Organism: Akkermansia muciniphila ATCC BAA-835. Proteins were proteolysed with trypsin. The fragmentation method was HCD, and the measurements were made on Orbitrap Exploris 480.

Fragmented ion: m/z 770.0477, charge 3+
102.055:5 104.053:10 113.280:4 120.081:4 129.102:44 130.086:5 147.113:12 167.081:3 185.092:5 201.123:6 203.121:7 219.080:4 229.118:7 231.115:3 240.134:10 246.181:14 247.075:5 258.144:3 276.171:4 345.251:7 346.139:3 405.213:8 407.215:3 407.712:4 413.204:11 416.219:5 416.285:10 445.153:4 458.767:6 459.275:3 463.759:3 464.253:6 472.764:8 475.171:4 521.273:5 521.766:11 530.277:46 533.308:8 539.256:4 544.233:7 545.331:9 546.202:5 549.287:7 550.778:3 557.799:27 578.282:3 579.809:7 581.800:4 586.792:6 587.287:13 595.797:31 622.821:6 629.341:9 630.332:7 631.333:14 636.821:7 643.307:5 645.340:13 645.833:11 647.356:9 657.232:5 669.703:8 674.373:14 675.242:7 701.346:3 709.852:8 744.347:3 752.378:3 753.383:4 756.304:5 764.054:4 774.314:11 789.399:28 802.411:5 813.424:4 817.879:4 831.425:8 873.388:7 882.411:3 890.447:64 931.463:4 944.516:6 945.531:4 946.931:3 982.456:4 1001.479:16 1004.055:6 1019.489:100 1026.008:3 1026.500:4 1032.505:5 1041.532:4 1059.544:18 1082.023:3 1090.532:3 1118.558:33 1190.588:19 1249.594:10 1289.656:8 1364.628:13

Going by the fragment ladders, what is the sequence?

Neutral mass 2307.121 Da (precursor m/z 770.0477, 3+).

y series, C-terminal end first, starting from the mass of water plus a proton (19.018):
y1 147.113: +128.095 = K
y2 246.181: +99.068 = V
y3 345.251: +99.070 = V
y4 416.285: +71.034 = A
y5 545.331: +129.046 = E
y6 674.373: +129.042 = E
y7 789.399: +115.026 = D
y8 890.447: +101.048 = T
y9 1019.489: +129.042 = E
y10 1118.558: +99.069 = V
y11 1249.594: +131.036 = M
y12 1364.628: +115.034 = D
Step from the last y ion to MH+: 943.50 = an open gap

With a proton (1.007) as the starting point, the b ladder from the N-terminus reads:
b2 258.144: +257.137 = maybe E + K, or R + T; order not shown
b3 405.213: +147.069 = F
b4 533.308: +128.095 = K
b5 647.356: +114.048 = N
b? 944.516: +297.160 = an open gap
b? 1059.544: +115.028 = D
b? 1190.588: +131.044 = M
b? 1289.656: +99.068 = V

Reading, N- to C-terminus: [257.137]FKN[297.160]DMVETDEEAVVK (unresolved stretches are given as masses).

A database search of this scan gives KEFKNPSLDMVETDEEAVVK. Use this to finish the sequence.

Gap 257.137 -> KE (257.138)
Gap 297.160 -> PSL (297.169)
The peptide's calculated mass is 2307.130 Da.

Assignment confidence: 90%
Interpreted peaks:
| m/z | ion |
|---|---|
| 102.06 | Imm-E |
| 104.05 | Imm-M |
| 120.08 | Imm-F |
| 129.10 | y1-H2O |
| 130.09 | y1-NH3 |
| 147.11 | y1 |
| 167.08 | int(PS-H2O) |
| 185.09 | int(PS) |
| 201.12 | int(SL) |
| 203.12 | int(MV-CO) |
| 219.08 | int(DM-CO) |
| 229.12 | int(LD) |
| 231.12 | int(MV) |
| 240.13 | b2-H2O |
| 246.18 | y2 |
| 247.08 | int(DM) |
| 258.14 | b2 |
| 276.17 | int(FK) |
| 345.25 | y3 |
| 405.21 | b3 |
| 407.22 | b7-H2O^2 |
| 407.71 | b7-NH3^2 |
| 413.20 | int(PSLD) |
| 416.22 | b7^2 |
| 416.29 | y4 |
| 445.15 | int(DEEA) |
| 463.76 | b8-H2O^2 |
| 464.25 | b8-NH3^2 |
| 472.76 | b8^2 |
| 475.17 | int(ETDE) |
| 521.27 | b9-H2O^2 |
| 521.77 | b9-NH3^2 |
| 530.28 | b9^2 |
| 533.31 | b4 |
| 545.33 | y5 |
| 550.78 | y10-H2O^2 |
| 586.79 | b10-H2O^2 |
| 587.29 | b10-NH3^2 |
| 595.80 | b10^2 |
| 629.34 | b5-H2O |
| 636.82 | b11-NH3^2 |
| 647.36 | b5 |
| 674.37 | y6 |
| 701.35 | b12-NH3^2 |
| 709.85 | b12^2 |
| 764.05 | precursor-H2O^3 |
| 789.40 | y7 |
| 813.42 | b7-H2O |
| 882.41 | b15^2 |
| 890.45 | y8 |
| 944.52 | b8 |
| 946.93 | b16^2 |
| 982.46 | b17^2 |
| 1001.48 | y9-H2O |
| 1019.49 | y9 |
| 1026.01 | y18^2 |
| 1041.53 | b9-H2O |
| 1059.54 | b9 |
| 1090.53 | y19^2 |
| 1118.56 | y10 |
| 1190.59 | b10 |
| 1249.59 | y11 |
| 1289.66 | b11 |
| 1364.63 | y12 |